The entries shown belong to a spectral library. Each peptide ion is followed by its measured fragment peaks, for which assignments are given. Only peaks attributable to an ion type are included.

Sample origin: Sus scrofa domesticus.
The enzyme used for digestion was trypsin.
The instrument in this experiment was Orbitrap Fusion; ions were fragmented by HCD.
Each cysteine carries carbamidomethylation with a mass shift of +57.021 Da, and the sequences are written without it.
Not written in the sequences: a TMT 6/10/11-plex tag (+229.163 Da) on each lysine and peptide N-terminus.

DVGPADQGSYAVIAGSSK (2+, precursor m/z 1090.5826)
Mz 136.075 Int 65 <imm(Y)>
Mz 230.170 Int 865 <intact tag>
Mz 284.123 Int 66 <int(PAD)>
Mz 345.197 Int 999 <b1>
Mz 376.275 Int 265 <y1>
Mz 416.270 Int 371 <a2>
Mz 444.265 Int 471 <b2>
Mz 463.307 Int 277 <y2>
Mz 501.286 Int 440 <b3>
Mz 550.340 Int 157 <y3>
Mz 598.338 Int 62 <b4>
Mz 607.360 Int 529 <y4>
Mz 641.381 Int 102 <a5>
Mz 669.376 Int 191 <b5>
Mz 678.397 Int 739 <y5>
Mz 784.402 Int 901 <b6>
Mz 791.481 Int 504 <y6>
Mz 884.466 Int 58 <a7>
Mz 890.548 Int 241 <y7>
Mz 912.459 Int 155 <b7>
Mz 961.585 Int 201 <y8>
Mz 969.480 Int 107 <b8>
Mz 1028.517 Int 50 <a9>
Mz 1038.504 Int 71 <b9-H2O>
Mz 1056.512 Int 121 <b9>
Mz 1081.575 Int 160 <parent-H2O(2+)>
Mz 1124.651 Int 73 <y9>
Mz 1191.585 Int 49 <a10>
Mz 1219.576 Int 75 <b10>
Mz 1268.701 Int 123 <y11>
Mz 1290.613 Int 138 <b11>
Mz 1389.681 Int 114 <b12>
Mz 1396.756 Int 120 <y12>
Mz 1502.767 Int 57 <b13>
How sure: 99%

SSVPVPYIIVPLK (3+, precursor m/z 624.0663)
Mz 136.075 Int 87 <imm(Y)>
Mz 230.170 Int 260 <intact tag>
Mz 233.128 Int 251 <int(PY-CO)>
Mz 261.123 Int 284 <int(PY)>
Mz 293.709 Int 123 <y3(2+)>
Mz 374.207 Int 116 <int(PYI)>
Mz 376.275 Int 485 <y1>
Mz 404.234 Int 87 <b2>
Mz 475.307 Int 73 <a3>
Mz 489.359 Int 192 <y2>
Mz 503.302 Int 496 <b3>
Mz 586.411 Int 999 <y3>
Mz 600.354 Int 81 <b4>
Mz 671.427 Int 133 <a5>
Mz 685.479 Int 156 <y4>
Mz 699.422 Int 994 <b5>
Mz 798.562 Int 54 <y5>
Mz 931.542 Int 68 <a7>
Mz 959.537 Int 359 <b7>
Mz 1072.619 Int 68 <b8>
How sure: 99%

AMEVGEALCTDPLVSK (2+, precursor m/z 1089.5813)
Mz 230.170 Int 999 <intact tag>
Mz 273.213 Int 60 <a1>
Mz 301.207 Int 163 <b1>
Mz 376.275 Int 523 <y1>
Mz 432.248 Int 101 <b2>
Mz 463.307 Int 244 <y2>
Mz 533.296 Int 59 <a3>
Mz 561.289 Int 350 <b3>
Mz 562.375 Int 111 <y3>
Mz 632.366 Int 60 <a4>
Mz 660.358 Int 127 <b4>
Mz 717.378 Int 81 <b5>
Mz 772.511 Int 591 <y5>
Mz 846.422 Int 145 <b6>
Mz 917.457 Int 147 <b7>
Mz 1030.539 Int 96 <b8>
Mz 1406.644 Int 113 <b11>
How sure: 99%